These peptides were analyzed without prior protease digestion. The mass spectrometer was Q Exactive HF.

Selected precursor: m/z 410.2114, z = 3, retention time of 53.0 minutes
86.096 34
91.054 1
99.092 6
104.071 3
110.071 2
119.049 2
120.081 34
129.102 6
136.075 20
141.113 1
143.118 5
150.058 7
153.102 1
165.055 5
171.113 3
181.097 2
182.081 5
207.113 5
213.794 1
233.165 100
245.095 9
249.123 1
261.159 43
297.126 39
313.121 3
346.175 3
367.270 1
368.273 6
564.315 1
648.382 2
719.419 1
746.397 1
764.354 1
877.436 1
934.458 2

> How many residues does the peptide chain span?
It has 10 residues.

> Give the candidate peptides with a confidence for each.
1. VAYKFHMGLY | 99%

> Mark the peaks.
[(86.096, "immonium L/I"), (110.071, "immonium H"), (120.081, "immonium F"), (136.075, "immonium Y"), (143.118, "a_2"), (153.102, "b_2-18"), (171.113, "b_2"), (182.081, "y_1"), (746.397, "b_6"), (877.436, "b_7"), (934.458, "b_8")]

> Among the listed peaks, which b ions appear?
b2, b6, b7 and b8.

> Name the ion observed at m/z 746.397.
It is b_6 at m/z 746.397: the first 6 residues (VAYKFH), charge 1+.

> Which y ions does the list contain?
y1.